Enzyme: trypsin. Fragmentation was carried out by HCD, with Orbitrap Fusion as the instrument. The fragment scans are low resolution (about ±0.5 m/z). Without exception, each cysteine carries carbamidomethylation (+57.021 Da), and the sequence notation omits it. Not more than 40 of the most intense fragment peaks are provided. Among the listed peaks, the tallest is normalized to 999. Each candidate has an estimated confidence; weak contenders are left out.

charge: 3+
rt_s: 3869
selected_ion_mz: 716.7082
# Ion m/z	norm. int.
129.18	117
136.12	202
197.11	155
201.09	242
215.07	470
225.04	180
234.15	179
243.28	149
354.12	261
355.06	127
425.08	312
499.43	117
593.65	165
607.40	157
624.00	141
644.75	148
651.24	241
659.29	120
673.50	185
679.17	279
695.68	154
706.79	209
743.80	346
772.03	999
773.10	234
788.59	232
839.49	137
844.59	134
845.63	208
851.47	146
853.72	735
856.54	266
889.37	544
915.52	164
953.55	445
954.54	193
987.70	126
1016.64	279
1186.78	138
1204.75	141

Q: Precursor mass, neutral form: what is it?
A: 2147.103 Da, where the mass equals 3 times (m/z − 1.00728).

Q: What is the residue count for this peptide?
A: 20 residues long.

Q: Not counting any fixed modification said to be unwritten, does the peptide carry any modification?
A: The answer is no.

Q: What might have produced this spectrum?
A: ELEAYGEGLSDKPEIVALSK
Estimated confidence: very strong

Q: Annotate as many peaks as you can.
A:
| m/z | ion |
|---|---|
| 129.18 | y1-H2O |
| 136.12 | Imm-Y |
| 215.07 | a2 |
| 225.04 | b2-H2O |
| 234.15 | y2 |
| 243.28 | b2 |
| 354.12 | b3-H2O |
| 425.08 | b4-H2O or b8++ |
| 499.43 | y5-H2O |
| 679.17 | y13++ |
| 695.68 | b13++ |
| 743.80 | y14++ |
| 772.03 | y15++ |
| 839.49 | y8-NH3 |
| 844.59 | y16-H2O++ |
| 853.72 | y16++ |
| 856.54 | y8 |
| 889.37 | y17++ |
| 953.55 | y18++ |
| 1186.78 | y11 |

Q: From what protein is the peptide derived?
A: GTPase Obg (obg, A9VYM4), residues 261 to 280.

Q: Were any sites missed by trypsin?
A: The peptide contains none.

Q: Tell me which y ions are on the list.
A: y2, y8, y11, y13, y14, y15, y16, y17 and y18.